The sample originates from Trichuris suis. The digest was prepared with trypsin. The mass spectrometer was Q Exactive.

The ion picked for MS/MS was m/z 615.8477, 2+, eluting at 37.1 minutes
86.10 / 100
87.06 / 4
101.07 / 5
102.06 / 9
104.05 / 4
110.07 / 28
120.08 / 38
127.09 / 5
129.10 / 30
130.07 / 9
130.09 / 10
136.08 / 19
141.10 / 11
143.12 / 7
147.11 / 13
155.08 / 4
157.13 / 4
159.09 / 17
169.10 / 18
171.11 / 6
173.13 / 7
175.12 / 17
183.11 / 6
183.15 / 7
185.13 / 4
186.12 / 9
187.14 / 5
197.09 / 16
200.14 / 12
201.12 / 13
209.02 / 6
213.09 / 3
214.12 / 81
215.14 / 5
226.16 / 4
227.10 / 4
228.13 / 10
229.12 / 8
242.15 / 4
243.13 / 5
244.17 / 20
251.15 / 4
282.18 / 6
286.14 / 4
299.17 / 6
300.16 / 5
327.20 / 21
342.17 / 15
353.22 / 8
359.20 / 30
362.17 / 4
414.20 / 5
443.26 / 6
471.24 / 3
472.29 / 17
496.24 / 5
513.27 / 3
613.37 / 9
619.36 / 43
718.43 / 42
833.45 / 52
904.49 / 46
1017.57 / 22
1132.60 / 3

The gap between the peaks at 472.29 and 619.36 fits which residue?
Difference 147.07, in line with phenylalanine (F) (residue mass 147.07).

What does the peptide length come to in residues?
It contains 11 residues.

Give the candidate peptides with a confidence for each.
VNLADVFLPSR
Posterior probability: 99%

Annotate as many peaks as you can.
86.10: imm L/I
87.06: imm N
120.08: imm F
157.13: internal LA-CO
175.12: y1
185.13: internal LA
186.12: a2
197.09: b2-NH3
200.14: internal NL-CO
214.12: b2
228.13: internal NL
286.14: internal ADV
299.17: internal NLA
300.16: internal LAD
327.20: b3
342.17: y3-NH3
359.20: y3
362.17: internal DVF
414.20: internal NLAD
472.29: y4
496.24: b5-NH3
513.27: b5
619.36: y5
718.43: y6
833.45: y7
904.49: y8
1017.57: y9